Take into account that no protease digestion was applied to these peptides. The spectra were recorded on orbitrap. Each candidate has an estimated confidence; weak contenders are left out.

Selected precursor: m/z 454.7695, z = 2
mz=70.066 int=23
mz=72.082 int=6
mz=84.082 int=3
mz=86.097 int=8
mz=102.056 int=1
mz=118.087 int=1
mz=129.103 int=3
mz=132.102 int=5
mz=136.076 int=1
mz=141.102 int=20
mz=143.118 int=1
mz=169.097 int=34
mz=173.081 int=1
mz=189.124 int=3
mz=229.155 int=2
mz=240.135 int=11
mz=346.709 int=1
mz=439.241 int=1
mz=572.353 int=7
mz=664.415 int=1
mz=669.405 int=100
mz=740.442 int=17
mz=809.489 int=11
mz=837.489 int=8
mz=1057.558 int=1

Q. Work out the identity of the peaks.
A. 132.102 is y1, 572.353 is y5, 669.405 is y6, 740.442 is y7, 837.489 is y8, 169.097 is b2, 240.135 is b3, 141.102 is a2, 439.241 is internal-PGQR, 70.066 is Imm-P, 72.082 is Imm-V, 86.097 is Imm-L/I

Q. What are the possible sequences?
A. APAPGQRVL
How sure: highly likely, 85%
Other candidates: APAPQGVRL - less likely, 10%
The fragments do not clearly separate these candidates.

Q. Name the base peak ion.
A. The peak at m/z 669.405 is assigned to y6, which represents the last 6 residues (PGQRVL), charge 1+.

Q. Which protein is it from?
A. Ubiquitin-like modifier-activating enzyme 7 (UBA7, P41226), residues 982 to 990.

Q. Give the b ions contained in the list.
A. b2 and b3.

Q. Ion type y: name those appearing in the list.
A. y1, y5, y6, y7 and y8.